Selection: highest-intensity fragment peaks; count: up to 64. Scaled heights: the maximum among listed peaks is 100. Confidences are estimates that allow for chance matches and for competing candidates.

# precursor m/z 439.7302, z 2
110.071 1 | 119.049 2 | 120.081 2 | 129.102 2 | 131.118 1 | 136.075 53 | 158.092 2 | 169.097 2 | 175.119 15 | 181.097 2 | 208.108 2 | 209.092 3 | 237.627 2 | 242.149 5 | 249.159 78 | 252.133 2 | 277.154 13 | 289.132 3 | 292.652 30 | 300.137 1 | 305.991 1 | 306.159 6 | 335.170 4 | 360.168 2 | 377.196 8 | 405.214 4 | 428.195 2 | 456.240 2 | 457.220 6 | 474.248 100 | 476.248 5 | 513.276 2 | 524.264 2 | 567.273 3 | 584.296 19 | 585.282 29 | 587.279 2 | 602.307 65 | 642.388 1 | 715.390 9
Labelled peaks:
- 474.248: y4
- 249.159: a2
- 602.307: y5
- 136.075: Imm-Y
- 585.282: y5-NH3
- 175.119: y1
- 277.154: b2
- 715.390: y6
- 377.196: y3
- 306.159: y2
- 457.220: y4-NH3
- 242.149: int IQ
- 405.214: b3
- 289.132: y2-NH3
- 169.097: int PA
- 237.627: y4++
- 360.168: y3-NH3
- 158.092: y1-NH3
- 428.195: int QPAM
- 456.240: y4-H2O
- 300.137: int PAM
Candidate: YIQPAMR
Reliability: 99%
Could also be: none close
Modifications: none; Elemental formula: C39H63N11O10S; Protein match: Gamma-tubulin complex component 2 (TUBGCP2, Q9BSJ2); Taxon: Homo sapiens; Order taken from the database: none

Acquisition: Sample from Homo sapiens. Dissociation method: HCD.